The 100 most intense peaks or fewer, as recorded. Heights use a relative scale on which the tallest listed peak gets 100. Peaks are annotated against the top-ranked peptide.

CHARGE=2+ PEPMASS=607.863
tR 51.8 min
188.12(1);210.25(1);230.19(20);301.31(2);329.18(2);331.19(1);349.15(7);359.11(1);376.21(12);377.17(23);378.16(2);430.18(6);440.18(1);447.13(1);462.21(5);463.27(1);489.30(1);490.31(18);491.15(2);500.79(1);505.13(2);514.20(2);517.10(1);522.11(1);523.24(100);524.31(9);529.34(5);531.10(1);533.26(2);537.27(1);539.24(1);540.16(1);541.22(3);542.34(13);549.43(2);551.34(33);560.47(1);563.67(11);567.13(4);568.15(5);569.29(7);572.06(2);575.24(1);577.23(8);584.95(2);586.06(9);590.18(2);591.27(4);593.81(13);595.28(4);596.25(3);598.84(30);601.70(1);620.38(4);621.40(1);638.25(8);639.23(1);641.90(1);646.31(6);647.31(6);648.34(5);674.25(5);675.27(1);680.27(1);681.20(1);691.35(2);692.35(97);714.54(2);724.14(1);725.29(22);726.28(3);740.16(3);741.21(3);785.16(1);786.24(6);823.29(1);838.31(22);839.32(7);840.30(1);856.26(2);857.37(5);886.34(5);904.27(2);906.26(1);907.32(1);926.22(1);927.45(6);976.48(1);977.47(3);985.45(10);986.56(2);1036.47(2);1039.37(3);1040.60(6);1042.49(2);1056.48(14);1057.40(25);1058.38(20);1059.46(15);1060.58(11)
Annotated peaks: y3 (376.21) | y4 (523.24) | y7 (886.34) | b1 (329.18) | b4 (692.35) | b7 (1040.60) | p-H2O++ (598.84) | y4 isotope (524.31)
Proposed sequence: (+229.16)-VLIHFSNR, probability 0.80

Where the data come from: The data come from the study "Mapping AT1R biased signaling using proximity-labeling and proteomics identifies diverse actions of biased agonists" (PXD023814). Material from Homo sapiens was analysed. Recorded for this sample: material: cells (streptavidin-enriched proximity-labeled proteins); genotype: doxycycline-inducible AT1R-APEX overexpression; extract: biotin-streptavidin enrichment; method: TMT multiplexed labeling, Orbitrap. Protease for the digest: trypsin. The fragments were produced by CID. Fragment tolerance: 0.5 m/z.